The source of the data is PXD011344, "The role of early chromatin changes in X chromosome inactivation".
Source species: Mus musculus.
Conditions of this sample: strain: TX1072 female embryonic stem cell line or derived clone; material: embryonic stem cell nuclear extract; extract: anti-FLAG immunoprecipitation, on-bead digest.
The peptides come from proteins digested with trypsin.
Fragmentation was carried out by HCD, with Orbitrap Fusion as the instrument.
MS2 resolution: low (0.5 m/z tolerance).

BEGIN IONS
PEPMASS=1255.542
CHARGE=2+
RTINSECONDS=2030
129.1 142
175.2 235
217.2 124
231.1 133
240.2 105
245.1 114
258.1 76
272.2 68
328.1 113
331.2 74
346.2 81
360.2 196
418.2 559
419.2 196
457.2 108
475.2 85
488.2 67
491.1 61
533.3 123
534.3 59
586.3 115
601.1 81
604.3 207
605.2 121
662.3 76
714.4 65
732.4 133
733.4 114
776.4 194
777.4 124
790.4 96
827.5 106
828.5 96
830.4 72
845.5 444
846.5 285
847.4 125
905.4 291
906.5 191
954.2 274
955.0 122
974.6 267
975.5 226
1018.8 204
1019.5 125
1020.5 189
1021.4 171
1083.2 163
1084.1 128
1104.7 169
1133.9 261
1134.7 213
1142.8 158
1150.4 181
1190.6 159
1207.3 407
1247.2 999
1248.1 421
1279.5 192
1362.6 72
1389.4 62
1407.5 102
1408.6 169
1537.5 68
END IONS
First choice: MLTEEKIEEEEEDENEDSGVR (99%)
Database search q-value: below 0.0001
Precursor neutral mass: 2509.069 Da
Residues the ladder does not order: M1-L2, G19-V20
Annotated peaks: 418.2 [y4], 845.5 [b7], 905.4 [y8], 846.5 [b7 isotope], 954.2 [y16²⁺], 974.6 [b8], 175.2 [y1], 604.3 [b5], 1018.8 [y17²⁺], 419.2 [y4 isotope], 776.4 [y7], 906.5 [y8 isotope], 1020.5 [y9], 1083.2 [y18²⁺], 732.4 [b6], 777.4 [y7 isotope], 217.2 [a2], 533.3 [y5], 586.3 [b5-H2O], 245.1 [b2], 328.1 [b3-H2O], 457.2 [b4-H2O], 827.5 [b7-H2O], 1407.5 [y12], 475.2 [b4], 346.2 [b3], 662.3 [y6], 331.2 [y3], 714.4 [b6-H2O], 1389.4 [y12-H2O], 534.3 [y5 isotope]